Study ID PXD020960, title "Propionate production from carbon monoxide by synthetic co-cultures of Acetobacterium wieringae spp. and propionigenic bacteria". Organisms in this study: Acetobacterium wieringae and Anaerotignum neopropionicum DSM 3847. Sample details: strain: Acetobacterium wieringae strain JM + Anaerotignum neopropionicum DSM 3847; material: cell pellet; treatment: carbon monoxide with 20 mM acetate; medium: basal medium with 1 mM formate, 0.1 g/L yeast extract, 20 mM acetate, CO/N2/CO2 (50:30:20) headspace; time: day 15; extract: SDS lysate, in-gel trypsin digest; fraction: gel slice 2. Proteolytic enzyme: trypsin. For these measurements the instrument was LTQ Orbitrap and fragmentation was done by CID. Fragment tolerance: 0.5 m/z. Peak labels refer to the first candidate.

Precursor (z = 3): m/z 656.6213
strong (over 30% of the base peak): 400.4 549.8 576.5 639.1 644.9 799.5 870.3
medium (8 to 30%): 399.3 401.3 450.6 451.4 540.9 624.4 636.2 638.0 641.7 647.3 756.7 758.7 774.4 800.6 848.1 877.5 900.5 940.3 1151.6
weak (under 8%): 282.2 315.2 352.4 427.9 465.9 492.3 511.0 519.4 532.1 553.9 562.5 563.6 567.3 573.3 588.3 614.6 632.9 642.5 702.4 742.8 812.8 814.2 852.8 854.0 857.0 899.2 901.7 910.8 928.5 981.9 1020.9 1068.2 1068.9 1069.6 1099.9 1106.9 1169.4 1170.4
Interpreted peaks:
399.3 y3 +HSR
702.4 y6 +STD
799.5 y7 +P
400.4 y7(2+)
900.5 y8 +T
549.8 y10(2+) +PT
877.5 y16(2+)
870.3 b8
540.9 y10-H2O(2+)
1151.6 b11-H2O
576.5 b11-H2O(2+)
567.3 a6
800.6 y7 13C
901.7 y8 13C
Best match: ITADHGC(+57.02)DPTTPSTDHSR 0.90
Modified residues: carbamidomethylation on C7
Elemental formula: C78H122N26O32S
Calculated mass: 1966.8439 Da
Mass error: -0.9 ppm
Share of listed intensity explained: 48%
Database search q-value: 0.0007
From protein: Phosphopentomutase (deoB, A0A136WBJ8)
Peptide ends: one end was not made by the enzyme